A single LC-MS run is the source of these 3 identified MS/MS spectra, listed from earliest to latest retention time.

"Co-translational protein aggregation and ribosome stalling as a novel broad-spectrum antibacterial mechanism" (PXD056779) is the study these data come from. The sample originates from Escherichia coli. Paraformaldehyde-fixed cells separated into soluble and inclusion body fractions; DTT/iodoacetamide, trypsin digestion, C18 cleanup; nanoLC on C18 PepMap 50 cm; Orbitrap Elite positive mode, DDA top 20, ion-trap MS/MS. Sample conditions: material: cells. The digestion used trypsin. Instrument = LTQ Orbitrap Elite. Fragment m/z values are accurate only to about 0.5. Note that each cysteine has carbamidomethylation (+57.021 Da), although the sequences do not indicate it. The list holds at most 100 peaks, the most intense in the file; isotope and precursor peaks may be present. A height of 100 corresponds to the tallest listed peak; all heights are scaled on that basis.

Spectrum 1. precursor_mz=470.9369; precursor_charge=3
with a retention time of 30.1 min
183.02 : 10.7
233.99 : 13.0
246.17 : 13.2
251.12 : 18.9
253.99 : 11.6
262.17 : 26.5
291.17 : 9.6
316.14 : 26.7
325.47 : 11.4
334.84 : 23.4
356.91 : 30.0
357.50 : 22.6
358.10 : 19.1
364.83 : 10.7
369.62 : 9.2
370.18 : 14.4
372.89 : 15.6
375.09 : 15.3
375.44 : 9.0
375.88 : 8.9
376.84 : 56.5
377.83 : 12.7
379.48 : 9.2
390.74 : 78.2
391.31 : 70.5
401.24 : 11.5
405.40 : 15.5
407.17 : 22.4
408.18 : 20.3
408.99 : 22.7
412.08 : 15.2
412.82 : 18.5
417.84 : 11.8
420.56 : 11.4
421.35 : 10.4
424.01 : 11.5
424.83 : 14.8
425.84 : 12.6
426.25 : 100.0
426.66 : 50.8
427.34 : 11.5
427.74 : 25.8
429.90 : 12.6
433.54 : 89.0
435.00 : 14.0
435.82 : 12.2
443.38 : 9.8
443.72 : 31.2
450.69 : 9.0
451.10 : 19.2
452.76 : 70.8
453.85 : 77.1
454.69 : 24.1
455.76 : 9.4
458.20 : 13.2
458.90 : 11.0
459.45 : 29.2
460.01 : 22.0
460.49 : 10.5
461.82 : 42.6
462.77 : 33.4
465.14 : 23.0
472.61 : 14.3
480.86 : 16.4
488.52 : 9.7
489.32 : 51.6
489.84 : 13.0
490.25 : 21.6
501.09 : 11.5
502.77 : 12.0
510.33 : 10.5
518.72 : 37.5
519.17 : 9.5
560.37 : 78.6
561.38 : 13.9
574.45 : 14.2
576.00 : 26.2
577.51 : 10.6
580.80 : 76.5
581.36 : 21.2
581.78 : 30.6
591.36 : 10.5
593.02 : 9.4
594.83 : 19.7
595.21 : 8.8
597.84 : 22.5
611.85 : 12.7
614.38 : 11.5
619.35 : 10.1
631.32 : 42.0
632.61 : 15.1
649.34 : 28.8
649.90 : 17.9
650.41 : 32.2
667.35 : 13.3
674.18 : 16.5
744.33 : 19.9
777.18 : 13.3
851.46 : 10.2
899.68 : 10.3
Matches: {"LHRPYLAANLSR": "99%"}
Source protein: Uncharacterized protein YbjX (ybjX, P75829)
Taxon: Escherichia coli
Observed mass: 1409.789 Da
Annotation: b2+ = 251.12 | y2+ = 262.17 | y7++ = 372.89 | y3+ = 375.44 | b6++ = 390.74 | b7++ = 426.25 | y11+++ = 433.54 | b8++ = 461.82 | y4+ = 489.32 | y9++ = 502.77 | b9++ = 518.72 | y5+ = 560.37 | y5+ iso1 = 561.38 | y10++ = 580.80 | y6+ = 631.32 | y11++ or b5-H2O+ = 649.34 | b5+ = 667.35 | y7+ = 744.33 | b7+ = 851.46

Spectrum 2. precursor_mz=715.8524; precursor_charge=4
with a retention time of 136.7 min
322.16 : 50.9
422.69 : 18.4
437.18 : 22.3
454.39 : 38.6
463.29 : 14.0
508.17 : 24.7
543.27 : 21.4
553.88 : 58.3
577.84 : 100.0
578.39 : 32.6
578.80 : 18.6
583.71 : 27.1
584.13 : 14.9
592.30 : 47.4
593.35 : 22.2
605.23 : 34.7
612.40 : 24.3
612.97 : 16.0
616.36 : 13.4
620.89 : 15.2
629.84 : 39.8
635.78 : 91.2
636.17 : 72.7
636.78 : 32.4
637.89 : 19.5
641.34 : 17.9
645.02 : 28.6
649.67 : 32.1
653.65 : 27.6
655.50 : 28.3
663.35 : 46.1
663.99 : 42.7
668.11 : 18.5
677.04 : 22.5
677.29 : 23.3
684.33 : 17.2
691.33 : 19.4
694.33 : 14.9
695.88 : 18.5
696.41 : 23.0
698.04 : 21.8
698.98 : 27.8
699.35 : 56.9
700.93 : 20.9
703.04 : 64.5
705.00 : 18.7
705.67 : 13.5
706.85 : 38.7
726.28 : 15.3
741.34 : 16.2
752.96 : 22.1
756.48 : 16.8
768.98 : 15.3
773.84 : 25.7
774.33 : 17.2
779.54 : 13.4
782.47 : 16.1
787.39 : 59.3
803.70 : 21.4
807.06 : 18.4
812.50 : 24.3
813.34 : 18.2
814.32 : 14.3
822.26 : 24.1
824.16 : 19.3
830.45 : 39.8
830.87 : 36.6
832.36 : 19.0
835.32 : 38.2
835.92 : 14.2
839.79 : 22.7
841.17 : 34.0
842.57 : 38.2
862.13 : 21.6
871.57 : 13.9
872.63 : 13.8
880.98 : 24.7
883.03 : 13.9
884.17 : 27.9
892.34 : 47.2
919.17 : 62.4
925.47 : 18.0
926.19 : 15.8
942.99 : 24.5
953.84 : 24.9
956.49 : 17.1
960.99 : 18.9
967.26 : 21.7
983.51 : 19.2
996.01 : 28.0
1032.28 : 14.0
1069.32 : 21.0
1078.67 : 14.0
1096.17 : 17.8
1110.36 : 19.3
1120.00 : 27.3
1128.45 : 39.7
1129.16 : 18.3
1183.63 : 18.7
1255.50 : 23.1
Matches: {"KVLIEATSNQVNQFGGYTGM[Oxidation]TPADFR": "99%"}
Source protein: D-tagatose-1,6-bisphosphate aldolase subunit GatZ (gatZ, Q8X7H4)
Taxon: Escherichia coli
Observed mass: 2859.380 Da
Annotation: y2+ = 322.16 | y3+ = 437.18 | b4+ = 454.39 | y4+ = 508.17 | b11++ = 592.30 | y5+ = 605.23 | b12++ = 649.67 | y14++ = 782.47 | b14++ = 787.39 | b8+ = 842.57 | b17++ = 925.47 | b9+ = 956.49 | b21++ = 1128.45 | b11+ = 1183.63

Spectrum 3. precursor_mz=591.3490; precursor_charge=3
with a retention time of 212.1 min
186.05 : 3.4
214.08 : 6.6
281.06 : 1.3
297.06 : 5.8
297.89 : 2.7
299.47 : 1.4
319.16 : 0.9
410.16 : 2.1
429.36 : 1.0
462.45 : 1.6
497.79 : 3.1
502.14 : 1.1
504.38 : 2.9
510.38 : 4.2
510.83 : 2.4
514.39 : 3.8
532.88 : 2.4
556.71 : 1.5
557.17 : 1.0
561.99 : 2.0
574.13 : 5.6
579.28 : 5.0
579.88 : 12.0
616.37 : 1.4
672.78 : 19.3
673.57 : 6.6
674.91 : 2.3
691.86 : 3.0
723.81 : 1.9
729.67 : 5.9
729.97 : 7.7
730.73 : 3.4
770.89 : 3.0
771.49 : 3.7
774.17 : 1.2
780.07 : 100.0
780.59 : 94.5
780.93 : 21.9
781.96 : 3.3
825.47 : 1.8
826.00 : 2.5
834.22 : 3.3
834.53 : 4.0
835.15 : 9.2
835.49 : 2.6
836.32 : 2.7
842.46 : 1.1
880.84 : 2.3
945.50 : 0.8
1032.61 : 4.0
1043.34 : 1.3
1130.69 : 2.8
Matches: {"NVTIITVSSYIAHLLK": "90%"}
Source protein: Uncharacterized HTH-type transcriptional regulator YciT (yciT, P76034)
Taxon: Escherichia coli
Observed mass: 1771.025 Da
Annotation: a2+ = 186.05 | b2+ = 214.08 | b3-H2O+ = 297.06 | b4-H2O+ = 410.16 | y4+ = 510.38 | y12++ = 672.78 | y13++ = 729.67 | y14++ = 780.07 | y10+ = 1130.69